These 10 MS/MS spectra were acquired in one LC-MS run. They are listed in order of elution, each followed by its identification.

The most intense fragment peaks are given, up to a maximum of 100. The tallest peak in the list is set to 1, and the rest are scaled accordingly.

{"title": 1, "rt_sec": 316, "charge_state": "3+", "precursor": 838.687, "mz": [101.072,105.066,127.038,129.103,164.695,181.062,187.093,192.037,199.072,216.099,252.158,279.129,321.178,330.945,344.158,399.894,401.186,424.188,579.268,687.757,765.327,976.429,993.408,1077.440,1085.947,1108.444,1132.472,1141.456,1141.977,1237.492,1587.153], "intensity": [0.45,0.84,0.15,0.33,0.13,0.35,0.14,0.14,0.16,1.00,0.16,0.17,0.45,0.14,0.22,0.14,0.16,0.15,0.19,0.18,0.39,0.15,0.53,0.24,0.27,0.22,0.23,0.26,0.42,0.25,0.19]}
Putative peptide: SQQGQSDDKTTTEDNNGEEESSK
ID confidence: 90%
Runners-up: none in contention
Protein match: Mitochondrial intermembrane space import and assembly protein 40 (MIA40, P36046); Neutral mass: 2513.039 Da
Marked peaks: 216.10 -> b2, 993.41 -> y9, 101.07 -> imm(Q), 321.18 -> y3, 765.33 -> y7, 129.10 -> y1-H2O, 1085.95 -> y20^2+, 1141.46 -> y21-NH3^2+, 1237.49 -> y11, 1077.44 -> y20-NH3^2+, 1108.44 -> y10, 344.16 -> b3, 579.27 -> y5, 199.07 -> b2-NH3

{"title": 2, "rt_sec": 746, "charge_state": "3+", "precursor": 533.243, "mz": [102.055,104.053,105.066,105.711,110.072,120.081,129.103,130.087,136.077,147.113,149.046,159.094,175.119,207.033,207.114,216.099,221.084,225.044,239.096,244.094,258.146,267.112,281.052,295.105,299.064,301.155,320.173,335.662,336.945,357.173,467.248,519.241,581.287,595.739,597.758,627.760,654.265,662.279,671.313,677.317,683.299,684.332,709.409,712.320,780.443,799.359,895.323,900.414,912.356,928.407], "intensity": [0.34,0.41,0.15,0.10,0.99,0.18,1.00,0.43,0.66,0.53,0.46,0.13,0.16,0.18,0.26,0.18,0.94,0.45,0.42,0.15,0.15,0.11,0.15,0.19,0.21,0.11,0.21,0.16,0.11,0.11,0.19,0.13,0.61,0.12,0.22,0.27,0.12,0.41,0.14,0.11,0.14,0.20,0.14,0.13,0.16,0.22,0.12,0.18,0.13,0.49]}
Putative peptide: RYFNMSEHEEQK
ID confidence: 99%
Runners-up: none in contention
Protein match: Protein PET117, mitochondrial (PET117, Q02771); Neutral mass: 1596.707 Da
Marked peaks: 129.10 -> y1-H2O, 110.07 -> imm(H), 136.08 -> imm(Y), 581.29 -> b4, 147.11 -> y1, 928.41 -> b7, 130.09 -> y1-NH3, 104.05 -> imm(M), 662.28 -> b10^2+, 102.06 -> imm(E), 799.36 -> b6, 597.76 -> b9^2+, 320.17 -> b2, 684.33 -> a5, 467.25 -> b3, 900.41 -> a7, 120.08 -> imm(F), 335.66 -> y5^2+, 258.15 -> y2-NH3, 712.32 -> b5, 267.11 -> int EH

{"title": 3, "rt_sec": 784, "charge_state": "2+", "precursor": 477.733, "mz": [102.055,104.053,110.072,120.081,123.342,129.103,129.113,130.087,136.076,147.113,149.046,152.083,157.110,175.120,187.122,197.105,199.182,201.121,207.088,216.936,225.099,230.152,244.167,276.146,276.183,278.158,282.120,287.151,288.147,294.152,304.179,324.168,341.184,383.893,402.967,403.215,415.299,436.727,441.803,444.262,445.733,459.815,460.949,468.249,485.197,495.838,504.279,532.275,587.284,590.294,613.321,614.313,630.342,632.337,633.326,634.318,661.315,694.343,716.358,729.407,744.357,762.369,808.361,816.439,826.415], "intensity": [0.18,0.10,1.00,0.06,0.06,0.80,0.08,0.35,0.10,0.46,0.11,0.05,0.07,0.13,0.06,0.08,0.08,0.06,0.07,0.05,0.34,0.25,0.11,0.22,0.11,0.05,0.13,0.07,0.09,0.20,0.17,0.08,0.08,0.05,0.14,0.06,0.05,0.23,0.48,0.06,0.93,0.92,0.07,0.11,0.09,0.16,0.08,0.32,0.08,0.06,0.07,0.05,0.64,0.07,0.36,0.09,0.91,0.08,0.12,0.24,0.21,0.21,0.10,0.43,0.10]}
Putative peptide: RFPMEM[+15.9949]K
ID confidence: 95%
Runners-up: none in contention
Protein match: Large ribosomal subunit protein mL40 (MRPL28, P36527); Neutral mass: 953.451 Da
Marked peaks: 445.73 -> p-CH4SO^2+, 661.32 -> b5, 129.10 -> y1-H2O, 147.11 -> y1, 633.33 -> a5, 130.09 -> y1-NH3, 532.28 -> b4, 230.15 -> y2-CH4SO, 744.36 -> b6-CH4SO, 294.15 -> y2, 102.06 -> imm(E), 304.18 -> b2, 276.18 -> a2, 104.05 -> imm(M), 808.36 -> b6, 129.11 -> a1, 504.28 -> a4, 287.15 -> b2-NH3, 120.08 -> imm(F)

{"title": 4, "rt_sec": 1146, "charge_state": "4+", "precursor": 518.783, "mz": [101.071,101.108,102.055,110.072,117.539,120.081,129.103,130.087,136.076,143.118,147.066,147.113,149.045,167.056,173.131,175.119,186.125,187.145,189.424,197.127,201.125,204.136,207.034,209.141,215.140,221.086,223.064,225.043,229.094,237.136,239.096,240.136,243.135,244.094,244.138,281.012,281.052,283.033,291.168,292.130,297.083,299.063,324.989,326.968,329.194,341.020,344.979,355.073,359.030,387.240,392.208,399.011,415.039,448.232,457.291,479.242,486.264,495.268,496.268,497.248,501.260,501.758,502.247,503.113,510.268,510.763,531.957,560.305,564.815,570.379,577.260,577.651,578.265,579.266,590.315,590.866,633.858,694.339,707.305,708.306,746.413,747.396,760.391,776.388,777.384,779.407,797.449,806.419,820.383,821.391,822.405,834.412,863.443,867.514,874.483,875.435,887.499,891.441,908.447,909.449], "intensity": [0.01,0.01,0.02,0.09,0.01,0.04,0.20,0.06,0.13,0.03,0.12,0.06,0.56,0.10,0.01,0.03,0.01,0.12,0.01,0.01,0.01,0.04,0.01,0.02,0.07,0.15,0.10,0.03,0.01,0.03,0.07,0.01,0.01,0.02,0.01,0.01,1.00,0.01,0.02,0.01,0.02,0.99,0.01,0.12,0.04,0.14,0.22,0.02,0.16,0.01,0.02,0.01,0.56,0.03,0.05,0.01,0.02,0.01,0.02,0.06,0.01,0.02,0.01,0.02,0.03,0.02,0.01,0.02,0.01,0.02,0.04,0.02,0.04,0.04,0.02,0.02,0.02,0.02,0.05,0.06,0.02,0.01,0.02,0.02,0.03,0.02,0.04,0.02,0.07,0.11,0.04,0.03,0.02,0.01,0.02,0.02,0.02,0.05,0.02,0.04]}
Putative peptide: NNLHQSIHIQDTTIKGPR
ID confidence: 90%
Runners-up: none in contention
Protein match: Mitochondrial translation optimization protein 1 (MTO1, P53070); Neutral mass: 2071.103 Da
Marked peaks: 110.07 -> imm(H), 457.29 -> y4, 329.19 -> y3, 797.45 -> y14^2+, 175.12 -> y1, 863.44 -> b15-H2O^2+, 577.65 -> y15^3+, 887.50 -> y8, 694.34 -> b6, 570.38 -> y5, 564.82 -> y10^2+, 229.09 -> b2, 531.96 -> y14^3+, 101.11 -> imm(K), 101.07 -> imm(Q), 479.24 -> b4

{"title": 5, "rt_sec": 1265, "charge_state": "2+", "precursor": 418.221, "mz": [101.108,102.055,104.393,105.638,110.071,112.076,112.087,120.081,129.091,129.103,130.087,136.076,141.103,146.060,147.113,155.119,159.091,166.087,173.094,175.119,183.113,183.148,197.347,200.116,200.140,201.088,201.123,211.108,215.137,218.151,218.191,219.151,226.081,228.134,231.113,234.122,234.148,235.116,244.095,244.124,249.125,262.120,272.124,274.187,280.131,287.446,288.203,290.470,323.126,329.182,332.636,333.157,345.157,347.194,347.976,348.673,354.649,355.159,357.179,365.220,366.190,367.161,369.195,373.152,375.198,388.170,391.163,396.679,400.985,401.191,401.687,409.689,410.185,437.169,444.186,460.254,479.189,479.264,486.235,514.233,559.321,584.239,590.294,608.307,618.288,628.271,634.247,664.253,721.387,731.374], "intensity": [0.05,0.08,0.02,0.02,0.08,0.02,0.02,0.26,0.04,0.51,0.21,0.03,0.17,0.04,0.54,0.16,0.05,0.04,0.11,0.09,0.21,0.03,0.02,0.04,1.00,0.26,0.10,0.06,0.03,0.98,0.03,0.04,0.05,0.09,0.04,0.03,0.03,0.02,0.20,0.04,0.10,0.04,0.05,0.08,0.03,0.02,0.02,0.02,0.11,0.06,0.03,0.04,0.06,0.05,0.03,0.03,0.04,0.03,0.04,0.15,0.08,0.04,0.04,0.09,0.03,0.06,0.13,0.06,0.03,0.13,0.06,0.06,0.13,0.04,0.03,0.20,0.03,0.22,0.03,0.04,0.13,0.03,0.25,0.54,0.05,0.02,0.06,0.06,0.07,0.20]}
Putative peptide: NIENFAK
ID confidence: 99%
Runners-up: none in contention
Protein match: Homoaconitase, mitochondrial (LYS4, P49367); Neutral mass: 834.427 Da
Marked peaks: 200.14 -> a2, 218.15 -> y2, 147.11 -> y1, 608.31 -> y5, 129.10 -> y1-H2O, 120.08 -> imm(F), 590.29 -> y5-H2O, 479.26 -> y4, 130.09 -> y1-NH3, 244.10 -> int EN, 365.22 -> y3, 391.16 -> int ENF, 201.12 -> y2-NH3, 373.15 -> int ENF-H2O, 228.13 -> b2, 102.06 -> imm(E), 721.39 -> y6, 211.11 -> b2-NH3, 329.18 -> a3, 618.29 -> b5, 101.11 -> imm(K), 226.08 -> int EN-H2O, 333.16 -> int NFA, 262.12 -> int NF, 357.18 -> b3

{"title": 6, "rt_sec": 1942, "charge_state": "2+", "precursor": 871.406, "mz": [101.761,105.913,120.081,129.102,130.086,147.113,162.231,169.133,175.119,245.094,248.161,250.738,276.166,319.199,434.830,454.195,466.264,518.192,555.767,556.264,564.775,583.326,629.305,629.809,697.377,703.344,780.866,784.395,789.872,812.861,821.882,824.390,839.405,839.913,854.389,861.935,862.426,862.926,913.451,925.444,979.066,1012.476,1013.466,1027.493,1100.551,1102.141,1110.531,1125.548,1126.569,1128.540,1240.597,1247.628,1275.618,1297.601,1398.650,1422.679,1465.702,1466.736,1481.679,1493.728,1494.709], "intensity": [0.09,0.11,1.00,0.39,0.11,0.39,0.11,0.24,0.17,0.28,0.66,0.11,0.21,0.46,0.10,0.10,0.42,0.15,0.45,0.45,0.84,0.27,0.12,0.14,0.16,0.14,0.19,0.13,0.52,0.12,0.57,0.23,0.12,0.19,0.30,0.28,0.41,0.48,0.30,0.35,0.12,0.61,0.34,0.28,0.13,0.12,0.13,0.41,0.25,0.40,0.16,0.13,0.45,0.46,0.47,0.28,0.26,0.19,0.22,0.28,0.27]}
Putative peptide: VPM[+15.9949]TGDLSTGNTFETR
ID confidence: 90%
Runners-up: none in contention
Protein match: Cytochrome b translational activator protein CBS1, mitochondrial (CBS1, P14066); Neutral mass: 1740.797 Da
Marked peaks: 120.08 -> imm(F), 1012.48 -> y9, 821.88 -> y15^2+, 789.87 -> y15-CH4SO^2+, 1398.65 -> y13, 1297.60 -> y12, 1125.55 -> y10, 925.44 -> y8, 169.13 -> a2, 824.39 -> y7, 1481.68 -> y14-CH4SO, 276.17 -> y2, 839.91 -> p-CH4SO^2+ isotope, 175.12 -> y1, 1240.60 -> y11, 518.19 -> int PM[+15.9949]TGD, 839.41 -> p-CH4SO^2+, 812.86 -> y15-H2O^2+

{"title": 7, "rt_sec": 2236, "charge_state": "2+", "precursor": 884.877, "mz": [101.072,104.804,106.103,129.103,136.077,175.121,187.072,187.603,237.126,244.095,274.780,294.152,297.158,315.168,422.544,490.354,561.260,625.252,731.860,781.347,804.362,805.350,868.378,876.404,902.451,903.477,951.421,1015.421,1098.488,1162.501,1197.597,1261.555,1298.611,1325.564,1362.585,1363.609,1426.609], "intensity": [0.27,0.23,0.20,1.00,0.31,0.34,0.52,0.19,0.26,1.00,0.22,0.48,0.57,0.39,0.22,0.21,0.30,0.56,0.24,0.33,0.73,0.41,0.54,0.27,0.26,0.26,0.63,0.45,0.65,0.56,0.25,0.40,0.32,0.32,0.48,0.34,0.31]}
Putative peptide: GEGVTYFM[+15.9949]SGVTDDM[+15.9949]K
ID confidence: 99%
Runners-up: none in contention
Protein match: Presequence protease, mitochondrial (CYM1, P32898); Neutral mass: 1767.739 Da
Marked peaks: 244.10 -> b3, 129.10 -> y1-H2O, 1098.49 -> y10-CH4SO, 951.42 -> y9-CH4SO, 1162.50 -> y10, 625.25 -> y5, 868.38 -> y8, 187.07 -> b2, 294.15 -> y2, 1015.42 -> y9, 1261.56 -> y11-CH4SO, 781.35 -> y7, 1325.56 -> y11, 136.08 -> imm(Y), 1426.61 -> y12, 561.26 -> y5-CH4SO

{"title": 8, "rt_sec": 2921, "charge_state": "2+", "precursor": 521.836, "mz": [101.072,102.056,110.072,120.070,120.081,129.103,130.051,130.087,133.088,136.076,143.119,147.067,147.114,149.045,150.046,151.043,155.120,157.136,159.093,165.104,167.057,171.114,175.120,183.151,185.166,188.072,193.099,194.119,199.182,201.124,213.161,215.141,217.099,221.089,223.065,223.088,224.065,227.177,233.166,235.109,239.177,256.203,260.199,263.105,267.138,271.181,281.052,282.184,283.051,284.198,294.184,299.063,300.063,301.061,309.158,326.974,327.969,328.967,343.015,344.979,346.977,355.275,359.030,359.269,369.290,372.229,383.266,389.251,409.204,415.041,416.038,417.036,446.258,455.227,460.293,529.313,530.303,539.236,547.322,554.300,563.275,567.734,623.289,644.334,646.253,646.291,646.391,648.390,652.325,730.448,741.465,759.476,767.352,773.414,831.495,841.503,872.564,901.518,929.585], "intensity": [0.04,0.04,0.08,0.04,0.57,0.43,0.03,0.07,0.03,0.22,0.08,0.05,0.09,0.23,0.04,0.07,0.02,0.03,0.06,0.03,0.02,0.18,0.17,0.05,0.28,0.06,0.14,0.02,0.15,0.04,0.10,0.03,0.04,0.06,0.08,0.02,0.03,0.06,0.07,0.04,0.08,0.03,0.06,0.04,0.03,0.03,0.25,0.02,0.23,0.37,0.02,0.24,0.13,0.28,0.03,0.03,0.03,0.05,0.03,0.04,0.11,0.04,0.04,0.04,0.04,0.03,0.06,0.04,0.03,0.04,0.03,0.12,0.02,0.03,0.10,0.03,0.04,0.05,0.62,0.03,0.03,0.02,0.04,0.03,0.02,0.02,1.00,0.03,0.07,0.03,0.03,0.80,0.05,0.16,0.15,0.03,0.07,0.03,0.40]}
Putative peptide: IGIIVSATIR
ID confidence: 99%
Runners-up: none in contention
Protein match: D-arabinono-1,4-lactone oxidase (ALO1, P54783); Neutral mass: 1041.657 Da
Marked peaks: 646.39 -> y6, 759.48 -> y7, 547.32 -> y5, 929.59 -> y9, 284.20 -> b3, 171.11 -> b2, 175.12 -> y1, 460.29 -> y4, 143.12 -> a2, 872.56 -> y8, 383.27 -> int GIIV, 389.25 -> y3, 256.20 -> a3, 271.18 -> y2-NH3, 372.23 -> y3-NH3, 529.31 -> y5-H2O, 741.47 -> y7-H2O

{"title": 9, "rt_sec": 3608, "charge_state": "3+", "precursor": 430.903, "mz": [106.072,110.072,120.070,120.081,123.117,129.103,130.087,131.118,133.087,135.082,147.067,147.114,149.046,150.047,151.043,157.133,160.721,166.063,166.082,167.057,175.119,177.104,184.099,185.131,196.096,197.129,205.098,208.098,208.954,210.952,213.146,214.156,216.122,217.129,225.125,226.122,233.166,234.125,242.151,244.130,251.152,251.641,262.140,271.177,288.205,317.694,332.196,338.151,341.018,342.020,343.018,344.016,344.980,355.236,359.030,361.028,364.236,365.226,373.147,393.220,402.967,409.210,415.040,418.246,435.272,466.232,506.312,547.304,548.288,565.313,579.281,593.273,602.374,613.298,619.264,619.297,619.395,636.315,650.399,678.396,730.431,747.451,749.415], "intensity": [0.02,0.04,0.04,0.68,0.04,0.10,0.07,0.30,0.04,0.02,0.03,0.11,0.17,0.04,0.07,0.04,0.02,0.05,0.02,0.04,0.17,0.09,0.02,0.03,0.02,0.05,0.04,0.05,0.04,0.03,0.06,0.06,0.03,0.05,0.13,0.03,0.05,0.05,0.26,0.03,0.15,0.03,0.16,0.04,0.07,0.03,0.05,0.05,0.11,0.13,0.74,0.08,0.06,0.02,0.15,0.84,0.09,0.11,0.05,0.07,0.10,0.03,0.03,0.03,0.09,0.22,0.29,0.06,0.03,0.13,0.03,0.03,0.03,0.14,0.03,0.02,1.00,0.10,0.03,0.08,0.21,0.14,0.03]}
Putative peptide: IHLSNLFGFDK
ID confidence: 99%
Runners-up: none in contention
Protein match: DNA-directed RNA polymerase, mitochondrial (RPO41, P13433); Neutral mass: 1289.687 Da
Marked peaks: 120.08 -> imm(F), 466.23 -> y4, 262.14 -> y2, 251.15 -> b2, 613.30 -> y5, 565.31 -> b5, 147.11 -> y1, 129.10 -> y1-H2O, 364.24 -> b3, 678.40 -> b6, 130.09 -> y1-NH3, 547.30 -> b5-H2O, 110.07 -> imm(H), 409.21 -> y3, 244.13 -> y2-H2O, 650.40 -> a6, 548.29 -> b5-NH3

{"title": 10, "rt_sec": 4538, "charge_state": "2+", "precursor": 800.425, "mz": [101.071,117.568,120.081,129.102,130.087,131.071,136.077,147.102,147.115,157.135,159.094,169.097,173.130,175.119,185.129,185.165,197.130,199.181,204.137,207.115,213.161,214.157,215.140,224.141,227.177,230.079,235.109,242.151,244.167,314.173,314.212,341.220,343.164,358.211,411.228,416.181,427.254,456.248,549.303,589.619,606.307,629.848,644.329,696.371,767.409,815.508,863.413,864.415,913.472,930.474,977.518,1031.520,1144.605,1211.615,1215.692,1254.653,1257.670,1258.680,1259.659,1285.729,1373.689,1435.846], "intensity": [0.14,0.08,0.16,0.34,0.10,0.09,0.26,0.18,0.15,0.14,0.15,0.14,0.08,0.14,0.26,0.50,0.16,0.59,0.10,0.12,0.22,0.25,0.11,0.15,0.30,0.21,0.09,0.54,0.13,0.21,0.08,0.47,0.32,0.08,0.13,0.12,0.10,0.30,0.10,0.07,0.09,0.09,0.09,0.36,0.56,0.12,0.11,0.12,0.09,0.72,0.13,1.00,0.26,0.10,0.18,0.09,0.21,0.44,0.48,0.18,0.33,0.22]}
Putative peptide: LLNDLTYAFSSSLR
ID confidence: 99%
Runners-up: none in contention
Protein match: Mitochondrial distribution and morphology protein 10 (MDM10, P18409); Neutral mass: 1598.835 Da
Marked peaks: 1031.52 -> y9, 930.47 -> y8, 199.18 -> a2, 767.41 -> y7, 341.22 -> b3, 696.37 -> y6, 1373.69 -> y12, 343.16 -> int LND, 227.18 -> b2, 456.25 -> b4, 136.08 -> imm(Y), 1144.61 -> y10, 230.08 -> int ND, 197.13 -> int LT-H2O, 120.08 -> imm(F), 175.12 -> y1, 207.12 -> int YA-CO, 215.14 -> int LT, 549.30 -> y5, 235.11 -> int YA, 358.21 -> y3-NH3

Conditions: Source organism: Saccharomyces cerevisiae. Sample conditions: material: mitochondria; genotype: fmp40 deletion; method: Orbitrap Exploris 480, DDA positive mode. The peptides come from proteins digested with trypsin. Fragmented using HCD.